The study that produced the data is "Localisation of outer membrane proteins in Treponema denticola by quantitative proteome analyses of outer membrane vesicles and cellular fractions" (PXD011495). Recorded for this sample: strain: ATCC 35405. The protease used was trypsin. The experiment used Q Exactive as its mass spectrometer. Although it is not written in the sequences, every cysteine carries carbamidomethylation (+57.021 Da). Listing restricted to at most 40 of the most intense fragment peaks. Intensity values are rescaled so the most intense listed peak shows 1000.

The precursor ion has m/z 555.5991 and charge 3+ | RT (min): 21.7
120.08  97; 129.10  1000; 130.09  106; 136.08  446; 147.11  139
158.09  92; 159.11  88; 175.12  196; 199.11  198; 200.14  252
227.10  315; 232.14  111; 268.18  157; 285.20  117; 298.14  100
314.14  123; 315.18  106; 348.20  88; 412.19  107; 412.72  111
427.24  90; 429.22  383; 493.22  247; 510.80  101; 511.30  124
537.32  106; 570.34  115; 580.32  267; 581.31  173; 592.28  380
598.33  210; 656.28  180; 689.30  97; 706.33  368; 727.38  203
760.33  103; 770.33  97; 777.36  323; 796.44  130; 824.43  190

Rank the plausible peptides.
KRPESPEANYNM[Oxidation]GR (confident, 99%)

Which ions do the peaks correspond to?
136.08 [imm. Y]; 158.09 [y1-NH3]; 175.12 [y1]; 232.14 [y2]; 268.18 [b2-NH3]; 285.20 [b2]; 298.14 [internal PEA]; 314.14 [internal PES]; 315.18 [y3-CH4SO]; 348.20 [b6++]; 412.72 [b7++]; 429.22 [y4-CH4SO]; 493.22 [y4]; 511.30 [b4]; 570.34 [a5]; 580.32 [b5-H2O]; 581.31 [b5-NH3]; 592.28 [y5-CH4SO]; 598.33 [b5]; 656.28 [y5]; 706.33 [y6-CH4SO]; 760.33 [y13-NH3++]; 770.33 [y6]; 777.36 [y7-CH4SO]; 824.43 [b7]

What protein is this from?
TPR domain protein (TDE_1092, Q73NR0), residues 804 to 817.